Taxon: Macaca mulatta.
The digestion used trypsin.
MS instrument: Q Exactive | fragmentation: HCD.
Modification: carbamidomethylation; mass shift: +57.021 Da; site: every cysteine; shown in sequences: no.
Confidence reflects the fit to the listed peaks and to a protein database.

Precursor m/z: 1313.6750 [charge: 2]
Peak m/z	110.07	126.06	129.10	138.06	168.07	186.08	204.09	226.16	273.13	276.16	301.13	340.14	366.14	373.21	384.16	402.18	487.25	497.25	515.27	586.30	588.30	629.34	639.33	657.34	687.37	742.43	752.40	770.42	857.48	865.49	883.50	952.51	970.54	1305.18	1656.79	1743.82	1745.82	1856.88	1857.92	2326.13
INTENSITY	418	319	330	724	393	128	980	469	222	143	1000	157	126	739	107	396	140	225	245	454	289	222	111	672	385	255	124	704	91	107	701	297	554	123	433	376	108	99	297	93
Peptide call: HYTIAALLSPYSYSTTAVVTNPKE (confidence 0.99)
Chemical formula: C120H184N28O38
Mass error: +1.1 ppm
Intensity explained: 70%
Measured neutral mass: 2625.335 Da
Matched peaks: 110.07 [imm H], 226.16 [int PK], 273.13 [a2], 276.16 [y2], 301.13 [b2], 373.21 [y3], 384.16 [b3-18], 402.18 [b3], 487.25 [y4], 497.25 [b4-18], 515.27 [b4], 586.30 [b5], 588.30 [y5], 629.34 [a6], 639.33 [b6-18], 657.34 [b6], 687.37 [y6], 742.43 [a7], 752.40 [b7-18], 770.42 [b7], 857.48 [y8], 865.49 [b8-18], 883.50 [b8], 952.51 [b9-18], 970.54 [b9], 1305.18 [parent-17^2], 1656.79 [y15]